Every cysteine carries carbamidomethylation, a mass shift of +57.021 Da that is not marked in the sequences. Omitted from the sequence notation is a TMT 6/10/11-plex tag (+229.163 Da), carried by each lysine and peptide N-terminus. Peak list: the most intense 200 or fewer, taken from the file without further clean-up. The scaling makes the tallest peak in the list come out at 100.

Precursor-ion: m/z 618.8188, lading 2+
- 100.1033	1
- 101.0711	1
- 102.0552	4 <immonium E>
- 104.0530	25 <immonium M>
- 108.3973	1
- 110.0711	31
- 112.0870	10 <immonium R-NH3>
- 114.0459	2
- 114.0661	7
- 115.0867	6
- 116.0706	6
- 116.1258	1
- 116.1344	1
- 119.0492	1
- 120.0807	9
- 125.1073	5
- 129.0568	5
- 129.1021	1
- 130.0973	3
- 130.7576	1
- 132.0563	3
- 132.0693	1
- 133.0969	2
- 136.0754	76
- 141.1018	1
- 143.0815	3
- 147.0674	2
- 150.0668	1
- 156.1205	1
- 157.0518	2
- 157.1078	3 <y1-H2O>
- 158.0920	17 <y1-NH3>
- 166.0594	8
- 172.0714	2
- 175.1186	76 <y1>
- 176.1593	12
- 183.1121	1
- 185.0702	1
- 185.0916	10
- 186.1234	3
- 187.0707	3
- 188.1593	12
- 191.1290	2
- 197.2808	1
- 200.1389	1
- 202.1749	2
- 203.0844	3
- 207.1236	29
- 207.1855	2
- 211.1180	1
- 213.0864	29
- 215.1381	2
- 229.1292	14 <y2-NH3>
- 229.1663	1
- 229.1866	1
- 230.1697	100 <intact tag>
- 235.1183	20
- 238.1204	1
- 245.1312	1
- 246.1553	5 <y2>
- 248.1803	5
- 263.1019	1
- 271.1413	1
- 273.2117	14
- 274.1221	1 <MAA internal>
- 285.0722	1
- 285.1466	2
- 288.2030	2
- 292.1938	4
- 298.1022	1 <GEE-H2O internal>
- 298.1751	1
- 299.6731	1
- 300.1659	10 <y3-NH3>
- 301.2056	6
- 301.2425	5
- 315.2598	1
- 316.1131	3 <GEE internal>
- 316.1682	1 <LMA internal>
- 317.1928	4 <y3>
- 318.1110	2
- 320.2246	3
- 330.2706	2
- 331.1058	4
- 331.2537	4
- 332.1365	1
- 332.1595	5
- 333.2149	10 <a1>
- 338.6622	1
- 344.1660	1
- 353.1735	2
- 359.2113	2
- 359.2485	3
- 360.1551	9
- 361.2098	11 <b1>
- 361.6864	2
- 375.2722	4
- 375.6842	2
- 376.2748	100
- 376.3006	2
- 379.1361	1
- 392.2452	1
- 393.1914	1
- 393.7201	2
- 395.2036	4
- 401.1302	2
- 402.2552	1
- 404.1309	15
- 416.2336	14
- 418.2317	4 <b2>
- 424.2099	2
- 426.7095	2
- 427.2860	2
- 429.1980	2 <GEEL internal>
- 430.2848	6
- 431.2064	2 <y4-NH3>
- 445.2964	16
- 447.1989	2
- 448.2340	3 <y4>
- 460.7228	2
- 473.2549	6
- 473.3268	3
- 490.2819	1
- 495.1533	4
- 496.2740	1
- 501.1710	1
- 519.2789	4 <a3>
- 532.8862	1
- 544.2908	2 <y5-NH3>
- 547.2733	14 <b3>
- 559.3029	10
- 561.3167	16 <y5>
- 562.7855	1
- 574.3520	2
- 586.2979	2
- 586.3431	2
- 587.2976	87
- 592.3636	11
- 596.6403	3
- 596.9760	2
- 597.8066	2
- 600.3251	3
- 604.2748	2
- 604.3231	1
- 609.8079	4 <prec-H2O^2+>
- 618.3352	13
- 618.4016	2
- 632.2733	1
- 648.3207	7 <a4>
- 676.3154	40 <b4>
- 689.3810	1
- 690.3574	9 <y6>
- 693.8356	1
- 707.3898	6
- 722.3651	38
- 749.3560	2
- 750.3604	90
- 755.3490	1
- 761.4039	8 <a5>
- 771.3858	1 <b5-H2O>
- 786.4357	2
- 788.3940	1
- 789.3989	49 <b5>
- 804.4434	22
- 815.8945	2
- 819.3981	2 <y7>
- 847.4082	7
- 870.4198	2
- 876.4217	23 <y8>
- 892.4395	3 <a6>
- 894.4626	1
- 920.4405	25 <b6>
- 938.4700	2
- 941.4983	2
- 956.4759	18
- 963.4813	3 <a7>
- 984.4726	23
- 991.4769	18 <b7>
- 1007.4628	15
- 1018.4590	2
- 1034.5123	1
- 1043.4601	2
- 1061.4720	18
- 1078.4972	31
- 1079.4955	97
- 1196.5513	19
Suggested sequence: MGEELMAAR
P(correct): 99%
Calculated mass: 1235.6205 Da; Error: +2.0 ppm; Taxon: Nematostella vectensis

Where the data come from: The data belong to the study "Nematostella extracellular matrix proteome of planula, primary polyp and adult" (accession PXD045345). Species of origin: Nematostella vectensis. Sample conditions: material: decellularized mesoglea (extracellular matrix). Proteins were subjected to digestion with trypsin. The instrument used was Q Exactive.